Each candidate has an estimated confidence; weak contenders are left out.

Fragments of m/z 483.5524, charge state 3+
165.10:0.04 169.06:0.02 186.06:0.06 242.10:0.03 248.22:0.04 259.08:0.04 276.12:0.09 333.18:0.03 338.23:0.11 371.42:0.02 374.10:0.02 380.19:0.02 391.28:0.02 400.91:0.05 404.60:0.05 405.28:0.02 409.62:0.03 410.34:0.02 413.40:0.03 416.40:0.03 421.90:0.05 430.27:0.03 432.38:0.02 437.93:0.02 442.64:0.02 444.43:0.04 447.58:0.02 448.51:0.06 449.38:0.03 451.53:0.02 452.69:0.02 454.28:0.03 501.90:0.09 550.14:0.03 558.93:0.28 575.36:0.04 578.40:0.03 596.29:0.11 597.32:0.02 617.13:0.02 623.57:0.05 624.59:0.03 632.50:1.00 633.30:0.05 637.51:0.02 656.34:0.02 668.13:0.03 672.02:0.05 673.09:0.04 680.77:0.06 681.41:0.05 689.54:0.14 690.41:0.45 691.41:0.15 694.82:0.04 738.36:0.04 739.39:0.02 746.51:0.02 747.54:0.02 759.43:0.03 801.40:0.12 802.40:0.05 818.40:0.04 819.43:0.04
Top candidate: ANFNDKYEEYR, probability 0.90
Formula: C64H89N17O22; Calculated monoisotopic mass: 1447.6368 Da; Precursor error: -1.0 ppm; Explained intensity: 58%
Peak identities:
b2: 186.06
b3: 333.18
y2: 338.23
y6(2+): 444.43
y7(2+): 501.90
y8(2+): 558.93
y4: 596.29
y4 13C: 597.32
y9(2+): 632.50
y10(2+): 689.54
b6: 690.41
b6 13C: 691.41
y5: 759.43

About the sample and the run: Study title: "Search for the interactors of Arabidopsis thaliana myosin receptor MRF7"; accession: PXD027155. Material from Arabidopsis thaliana was analysed. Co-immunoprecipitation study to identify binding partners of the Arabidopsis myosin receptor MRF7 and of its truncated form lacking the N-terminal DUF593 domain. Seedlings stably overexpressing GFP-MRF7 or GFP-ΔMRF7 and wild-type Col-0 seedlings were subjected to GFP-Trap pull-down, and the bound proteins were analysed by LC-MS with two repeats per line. Recorded for this sample: strain: Col-0; material: whole seedlings; genotype: overexpression of GFP-MRF7; treatment: GFP-Trap pull-down; time: 2 weeks; medium: half-strength MS agar; extract: GFP-Trap co-immunoprecipitate, in-gel trypsin digest. Enzyme used for proteolysis: trypsin. Fragment spectra were generated by CID and measured on LTQ Orbitrap Velos. MS2 resolution: low (0.5 m/z tolerance).